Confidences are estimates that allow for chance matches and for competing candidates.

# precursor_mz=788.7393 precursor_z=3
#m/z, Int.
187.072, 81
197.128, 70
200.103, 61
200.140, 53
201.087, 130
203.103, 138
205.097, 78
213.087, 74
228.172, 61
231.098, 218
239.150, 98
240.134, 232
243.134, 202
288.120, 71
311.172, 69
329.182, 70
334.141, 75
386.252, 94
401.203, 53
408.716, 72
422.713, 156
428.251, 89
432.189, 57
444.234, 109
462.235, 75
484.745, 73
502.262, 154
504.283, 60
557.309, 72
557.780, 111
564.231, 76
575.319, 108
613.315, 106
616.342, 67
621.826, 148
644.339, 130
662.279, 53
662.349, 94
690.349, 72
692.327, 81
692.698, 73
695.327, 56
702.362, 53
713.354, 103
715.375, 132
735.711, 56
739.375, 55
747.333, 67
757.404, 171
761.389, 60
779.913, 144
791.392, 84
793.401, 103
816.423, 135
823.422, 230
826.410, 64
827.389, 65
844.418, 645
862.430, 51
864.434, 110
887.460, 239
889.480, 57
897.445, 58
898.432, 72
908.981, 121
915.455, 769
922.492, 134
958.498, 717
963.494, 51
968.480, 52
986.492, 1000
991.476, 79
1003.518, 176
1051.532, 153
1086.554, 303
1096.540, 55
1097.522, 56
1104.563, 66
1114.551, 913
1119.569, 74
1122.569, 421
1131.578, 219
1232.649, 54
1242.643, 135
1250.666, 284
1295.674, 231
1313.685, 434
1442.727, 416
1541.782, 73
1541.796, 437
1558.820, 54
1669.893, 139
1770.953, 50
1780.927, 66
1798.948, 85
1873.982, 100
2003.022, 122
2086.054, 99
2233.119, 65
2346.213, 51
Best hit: KTREEAEAAQKAEVKFGETEL - 0.99
PTMs: none; Molecular formula: C101H166N28O37; Monoisotopic mass: 2363.1969 Da; Error: -0.3 ppm; Bonds covered: 16 of 20; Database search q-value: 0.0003; Protein: Lupus La protein (ssb-1, O01806); Protein positions: 160-180; Measured neutral mass: 2363.196 Da; Residues the ladder does not order: K1-R3, T19-E20
Marked peaks: 187.072 internal GE, 200.103 internal AQ, 200.140 internal KA, 201.087 internal EA, 203.103 internal ET-28, 205.097 internal FG, 213.087 internal ET-18, 228.172 internal VK, 231.098 internal ET, 243.134 y2-18, 288.120 internal GET, 311.172 internal KAE-18, 329.182 internal KAE, 334.141 internal FGE, 386.252 b3, 422.713 b7^2, 428.251 internal KAEV, 462.235 internal KFGE, 484.745 b9-18^2, 504.283 internal EVKF, 557.780 b10^2, 613.315 b11-17^2, 616.342 a5, 621.826 b11^2, 644.339 b5, 695.327 y6, 713.354 b13-17^2, 715.375 b6, 816.423 y15-18^2, 823.422 y7, 826.410 b7-18, 827.389 b7-17, 844.418 b7, 887.460 a8, 897.445 b8-18, 898.432 b8-17, 908.981 b16^2, 915.455 b8, 922.492 y8, 958.498 a9, 968.480 b9-18, 986.492 b9, 1051.532 y9, 1086.554 a10, 1096.540 b10-18, 1097.522 b10-17, 1104.563 y10-18, 1114.551 b10, 1122.569 y10, 1232.649 y11-18, 1242.643 b11, 1250.666 y11, 1295.674 b12-18, 1313.685 b12, 1442.727 b13, 1541.796 b14, 1669.893 b15, 1798.948 b16-18, 1873.982 b17, 2003.022 b18, 2086.054 b19-18, 2233.119 b20

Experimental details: Species sampled: Caenorhabditis elegans. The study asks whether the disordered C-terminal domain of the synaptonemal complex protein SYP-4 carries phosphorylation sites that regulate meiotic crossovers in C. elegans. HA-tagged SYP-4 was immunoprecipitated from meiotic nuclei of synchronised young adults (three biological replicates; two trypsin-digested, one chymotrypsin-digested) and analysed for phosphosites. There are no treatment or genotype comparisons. Conditions of this sample: strain: syp-4::ha(ie29); gfp::cosa-1(meIs8); genotype: HA-tagged SYP-4, GFP-tagged COSA-1; material: meiotic nuclei from germline; time: young adult (48 hours after L1); medium: peptone-enriched nematode growth medium with E. coli OP50; treatment: bait: anti-HA antibody (SYP-4::HA); extract: anti-HA immunoprecipitation, in-gel digestion. Proteolytic enzyme: chymotrypsin.